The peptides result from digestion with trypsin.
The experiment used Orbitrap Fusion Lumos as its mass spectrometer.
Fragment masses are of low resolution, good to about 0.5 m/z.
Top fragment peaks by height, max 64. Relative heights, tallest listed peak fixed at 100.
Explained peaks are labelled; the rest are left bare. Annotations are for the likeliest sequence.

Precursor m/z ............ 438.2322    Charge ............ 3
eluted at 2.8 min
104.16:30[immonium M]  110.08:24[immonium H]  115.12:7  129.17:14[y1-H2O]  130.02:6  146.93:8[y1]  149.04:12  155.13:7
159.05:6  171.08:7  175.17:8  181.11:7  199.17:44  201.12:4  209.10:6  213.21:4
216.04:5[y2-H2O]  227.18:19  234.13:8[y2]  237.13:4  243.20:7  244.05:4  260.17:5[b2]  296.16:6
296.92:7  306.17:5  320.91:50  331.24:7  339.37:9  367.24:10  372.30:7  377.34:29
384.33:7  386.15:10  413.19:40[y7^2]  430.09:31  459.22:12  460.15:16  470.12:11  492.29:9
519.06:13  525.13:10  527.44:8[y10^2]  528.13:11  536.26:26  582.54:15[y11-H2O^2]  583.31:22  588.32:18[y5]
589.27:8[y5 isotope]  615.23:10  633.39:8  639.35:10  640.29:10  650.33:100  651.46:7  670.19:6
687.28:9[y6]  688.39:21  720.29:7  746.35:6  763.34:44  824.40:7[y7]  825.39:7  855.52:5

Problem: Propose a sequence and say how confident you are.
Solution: MQASAHVTRPSK [0.99]

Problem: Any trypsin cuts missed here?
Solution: No, none.

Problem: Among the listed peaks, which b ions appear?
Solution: b2.